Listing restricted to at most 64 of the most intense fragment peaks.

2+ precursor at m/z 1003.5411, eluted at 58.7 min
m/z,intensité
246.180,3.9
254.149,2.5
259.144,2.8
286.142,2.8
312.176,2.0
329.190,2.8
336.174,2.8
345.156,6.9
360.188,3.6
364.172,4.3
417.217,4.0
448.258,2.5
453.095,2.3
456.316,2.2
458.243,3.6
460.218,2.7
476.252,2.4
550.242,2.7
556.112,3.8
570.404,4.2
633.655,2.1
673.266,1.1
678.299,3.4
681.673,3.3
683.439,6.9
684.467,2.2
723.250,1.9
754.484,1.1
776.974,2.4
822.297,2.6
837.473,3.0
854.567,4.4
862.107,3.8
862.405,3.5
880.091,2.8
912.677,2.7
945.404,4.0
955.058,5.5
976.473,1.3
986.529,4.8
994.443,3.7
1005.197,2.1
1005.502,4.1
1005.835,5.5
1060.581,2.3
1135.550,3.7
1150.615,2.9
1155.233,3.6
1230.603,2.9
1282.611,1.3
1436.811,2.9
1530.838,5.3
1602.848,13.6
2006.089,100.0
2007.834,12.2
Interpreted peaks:
| m/z | ion |
|---|---|
| 246.180 | y2 +VK |
| 456.316 | y4 +PL |
| 683.439 | y6 +NL |
| 754.484 | y7 +A |
| 1530.838 | y14 |
| 476.252 | b5 |
| 458.243 | b5-H2O |
| 448.258 | a5 |
Possible identities:
1. FGSIAPSMTNFVANLPLVK (prob. 90%)
Mods: none; Elemental formula: C93H148N22O25S; Calculated mass: 2005.0707 Da; Intensity explained: 10%; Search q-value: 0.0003; Source protein: D-lactate dehydrogenase (Cytochrome) (Fjoh_4811, A5FAF2); Location: 676-694; Order not fixed by the main ion series: F1-A5, P6-V12, N14-L15, P16-L17, V18-K19

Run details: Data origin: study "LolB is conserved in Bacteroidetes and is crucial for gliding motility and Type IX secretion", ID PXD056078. The sample was obtained from Flavobacterium johnsoniae. Peptides were produced with trypsin as the protease. The instrument used was timsTOF Pro.